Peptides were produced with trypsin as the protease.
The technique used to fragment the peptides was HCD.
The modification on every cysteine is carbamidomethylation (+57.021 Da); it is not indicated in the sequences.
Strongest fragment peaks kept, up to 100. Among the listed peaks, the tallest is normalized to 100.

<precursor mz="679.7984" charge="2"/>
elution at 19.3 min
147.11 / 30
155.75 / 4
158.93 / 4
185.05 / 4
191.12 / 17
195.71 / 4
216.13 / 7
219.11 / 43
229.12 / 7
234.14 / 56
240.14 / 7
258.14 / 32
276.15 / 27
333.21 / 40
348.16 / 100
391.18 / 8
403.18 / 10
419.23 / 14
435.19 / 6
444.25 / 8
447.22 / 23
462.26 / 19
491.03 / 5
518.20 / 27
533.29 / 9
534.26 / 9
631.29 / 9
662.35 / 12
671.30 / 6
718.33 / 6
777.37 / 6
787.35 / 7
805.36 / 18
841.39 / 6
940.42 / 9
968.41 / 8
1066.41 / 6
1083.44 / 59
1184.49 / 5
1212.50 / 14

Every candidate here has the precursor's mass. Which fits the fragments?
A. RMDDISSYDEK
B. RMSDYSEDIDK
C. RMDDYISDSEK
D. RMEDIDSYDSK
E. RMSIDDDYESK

A
Matched b and y ions: 12 for A, 2 for B, 7 for C, 3 for D and 4 for E.

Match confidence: almost certain
Peak identities: 147.11: y1 | 258.14: y2-H2O | 276.15: y2 | 391.18: y3 | 403.18: b3 | 518.20: b4 | 631.29: b5 | 671.30: prec-NH3++ | 718.33: b6 | 787.35: b7-H2O | 805.36: b7 | 841.39: y7 | 940.42: a8 | 968.41: b8 | 1066.41: b9-NH3 | 1083.44: b9 | 1184.49: y10-H2O | 1212.50: b10